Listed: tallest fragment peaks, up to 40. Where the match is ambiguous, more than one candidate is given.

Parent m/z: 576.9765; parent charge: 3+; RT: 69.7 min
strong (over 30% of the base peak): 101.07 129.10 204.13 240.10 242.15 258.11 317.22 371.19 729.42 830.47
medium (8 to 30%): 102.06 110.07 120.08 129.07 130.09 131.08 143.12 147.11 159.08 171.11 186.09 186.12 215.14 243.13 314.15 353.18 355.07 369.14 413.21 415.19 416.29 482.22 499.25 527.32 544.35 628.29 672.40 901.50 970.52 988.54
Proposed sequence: AGLEQELSATGQQVLGK, probability 99%
Modifications: none | Calculated monoisotopic mass: 1727.9054 Da | Precursor error: +1.3 ppm | Matched intensity: 92% | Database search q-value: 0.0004 | Observed mass: 1727.908 Da | Residues whose order the peaks leave open: A1-G2
Peak assignments:
* 101.07 = a2
* 102.06 = imm(E)
* 129.07 = b2
* 129.10 = y1-H2O
* 130.09 = y1-NH3
* 131.08 = SA-CO internal
* 143.12 = GL-CO internal
* 147.11 = y1
* 159.08 = SA internal
* 171.11 = GL internal
* 186.09 = GQ internal
* 186.12 = y2-H2O
* 204.13 = y2
* 215.14 = LE-CO internal
* 240.10 = EQ-H2O internal
* 242.15 = b3
* 243.13 = LE internal
* 258.11 = EQ internal
* 314.15 = GQQ internal
* 317.22 = y3
* 353.18 = b4-H2O
* 371.19 = b4
* 413.21 = GQQV internal
* 415.19 = TGQQ internal
* 416.29 = y4
* 482.22 = b5-NH3
* 499.25 = b5
* 527.32 = y5-NH3
* 544.35 = y5
* 628.29 = b6
* 672.40 = y6
* 729.42 = y7
* 830.47 = y8
* 901.50 = y9
* 970.52 = y10-H2O
* 988.54 = y10

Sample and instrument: The sample derives from Sus scrofa domesticus. EVs isolated from serum-free conditioned medium of primary endometrial cells; proteins separated by 12.5% SDS-PAGE, in-gel trypsin digestion; nano-RP C18 LC (100 min gradient) on Q Exactive Plus, DDA; emPAI quantification. The sample: strain: primary endometrial cells; material: extracellular vesicles from cell culture medium; medium: DMEM without fetal bovine serum. Protease used: trypsin.